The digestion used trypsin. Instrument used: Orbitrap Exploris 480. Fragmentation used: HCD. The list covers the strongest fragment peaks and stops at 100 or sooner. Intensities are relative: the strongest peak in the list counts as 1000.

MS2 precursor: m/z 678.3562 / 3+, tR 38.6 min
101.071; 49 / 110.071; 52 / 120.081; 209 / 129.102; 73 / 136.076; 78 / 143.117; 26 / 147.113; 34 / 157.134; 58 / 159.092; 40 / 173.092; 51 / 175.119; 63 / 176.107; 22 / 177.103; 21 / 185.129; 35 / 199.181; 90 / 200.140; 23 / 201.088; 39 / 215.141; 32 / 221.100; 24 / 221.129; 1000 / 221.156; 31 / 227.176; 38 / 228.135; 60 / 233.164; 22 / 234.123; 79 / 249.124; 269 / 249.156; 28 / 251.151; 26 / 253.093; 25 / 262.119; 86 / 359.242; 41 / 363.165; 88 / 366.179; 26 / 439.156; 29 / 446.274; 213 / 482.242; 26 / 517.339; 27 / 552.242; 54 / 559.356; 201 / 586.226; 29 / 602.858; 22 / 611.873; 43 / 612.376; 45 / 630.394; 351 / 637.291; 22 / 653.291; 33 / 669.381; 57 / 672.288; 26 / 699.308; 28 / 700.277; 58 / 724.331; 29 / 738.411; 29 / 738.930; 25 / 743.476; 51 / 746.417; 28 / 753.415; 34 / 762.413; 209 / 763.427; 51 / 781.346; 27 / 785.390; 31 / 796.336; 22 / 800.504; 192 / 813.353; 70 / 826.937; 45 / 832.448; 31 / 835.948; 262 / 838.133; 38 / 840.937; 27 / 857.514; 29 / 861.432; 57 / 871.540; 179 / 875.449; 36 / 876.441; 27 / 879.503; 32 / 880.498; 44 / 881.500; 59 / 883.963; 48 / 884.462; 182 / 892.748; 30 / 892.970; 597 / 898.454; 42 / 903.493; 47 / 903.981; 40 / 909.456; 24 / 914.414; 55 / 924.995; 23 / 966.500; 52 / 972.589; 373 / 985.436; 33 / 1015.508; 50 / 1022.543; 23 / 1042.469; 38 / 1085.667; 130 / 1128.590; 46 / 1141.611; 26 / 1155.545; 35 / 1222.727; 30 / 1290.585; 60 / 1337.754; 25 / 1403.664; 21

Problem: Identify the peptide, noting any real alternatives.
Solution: TFNFGEDHLTAGIALSIAR (prob. 0.99)

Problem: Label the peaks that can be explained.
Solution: {"221.129": "a2", "892.970": "y17++", "972.589": "y10", "630.394": "y6", "249.124": "b2", "835.948": "y16++", "446.274": "y4", "120.081": "imm(F)", "762.413": "y15++", "559.356": "y5", "800.504": "y8", "884.462": "y17-NH3++", "871.540": "y9", "1085.667": "y11", "363.165": "b3", "262.119": "int. FN", "234.123": "int. FN-CO", "175.119": "y1", "1290.585": "b12", "157.134": "int. IA-CO", "669.381": "y13++", "110.071": "imm(H)", "966.500": "y18++", "173.092": "int. TA", "743.476": "y7", "883.963": "y17-H2O++", "612.376": "y6-H2O", "826.937": "y16-H2O++", "611.873": "y12++", "359.242": "y3", "185.129": "int. IA", "753.415": "y15-H2O++", "215.141": "int. LT", "785.390": "b15-H2O++", "1222.727": "y12", "439.156": "int. GEDH", "251.151": "int. HL", "366.179": "int. DHL", "1337.754": "y13", "253.093": "int. DH", "602.858": "y12-H2O++", "1403.664": "b13"}

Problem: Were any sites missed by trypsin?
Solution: Missed cleavages: none.

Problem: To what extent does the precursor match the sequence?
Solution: The calculated m/z comes out at 678.3532, for an error of +4.4 ppm.

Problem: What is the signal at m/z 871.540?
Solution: The identity of the m/z 871.540 peak is y9: the last 9 residues (AGIALSIAR), charge 1+.

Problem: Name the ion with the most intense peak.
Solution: The identity of the m/z 221.129 peak is a2: the first 2 residues (TF), charge 1+, minus CO.